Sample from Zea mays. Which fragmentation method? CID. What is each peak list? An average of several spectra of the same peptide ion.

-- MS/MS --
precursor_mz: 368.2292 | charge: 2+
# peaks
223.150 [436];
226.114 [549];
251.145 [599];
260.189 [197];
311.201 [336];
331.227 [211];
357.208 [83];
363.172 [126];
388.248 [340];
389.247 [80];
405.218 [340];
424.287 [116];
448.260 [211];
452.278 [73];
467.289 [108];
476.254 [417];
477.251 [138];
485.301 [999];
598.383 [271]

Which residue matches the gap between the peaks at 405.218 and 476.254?
The spacing of 71.036 matches alanine (A), whose residue mass is 71.037.

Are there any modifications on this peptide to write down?
None.

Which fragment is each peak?
260.189 (y2 +LK), 331.227 (y3 +A), 388.248 (y4 +G), 485.301 (y5 +P), 598.383 (y6 +L), 251.145 (b2 +HL), 405.218 (b4 +PG), 476.254 (b5 +A), 223.150 (a2), 448.260 (a5), 226.114 (internal PGA), 389.247 (y4 13C), 477.251 (b5 13C)

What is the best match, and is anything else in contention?
* HLPGALK (high, 99%)

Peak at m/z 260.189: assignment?
The peak at m/z 260.189 is assigned to y2, which represents the last 2 residues (LK), charge 1+.

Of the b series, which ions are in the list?
b2, b4 and b5.

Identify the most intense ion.
m/z 485.301 is labelled y5, which refers to the last 5 residues (PGALK), charge 1+.

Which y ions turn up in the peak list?
y2, y3, y4, y5 and y6.